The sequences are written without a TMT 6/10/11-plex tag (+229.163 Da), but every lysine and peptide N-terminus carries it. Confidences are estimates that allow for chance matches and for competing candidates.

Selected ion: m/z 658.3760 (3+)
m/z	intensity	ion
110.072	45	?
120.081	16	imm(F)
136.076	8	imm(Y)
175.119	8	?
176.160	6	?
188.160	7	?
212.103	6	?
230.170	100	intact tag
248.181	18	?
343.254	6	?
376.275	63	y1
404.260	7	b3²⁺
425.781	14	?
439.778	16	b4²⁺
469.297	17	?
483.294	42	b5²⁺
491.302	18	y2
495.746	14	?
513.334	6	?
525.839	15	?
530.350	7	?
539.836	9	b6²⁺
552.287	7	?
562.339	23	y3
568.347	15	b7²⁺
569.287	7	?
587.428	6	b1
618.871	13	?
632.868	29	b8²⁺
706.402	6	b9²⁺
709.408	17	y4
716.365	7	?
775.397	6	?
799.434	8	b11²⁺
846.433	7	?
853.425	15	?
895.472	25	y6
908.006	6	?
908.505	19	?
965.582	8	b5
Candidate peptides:
1. KYGASIGEFADK | secure
Chemical formula: C82[13C]12H148N17[15N]3O25
Theoretical neutral mass: 1972.1238 Da
Cleavages seen: 10 of 11
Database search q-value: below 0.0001
Residues whose order the peaks leave open: Y2-G3

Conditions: Sample: Equus caballus. Recorded for this sample: strain: Warmblood; material: gluteus medius muscle; mixed groups: myofibrillar myopathy and control horses in one TMT10 set; extract: RIPA buffer protein extract, tryptic peptides. Peptides were generated by digestion with trypsin. Instrument: Q Exactive HF.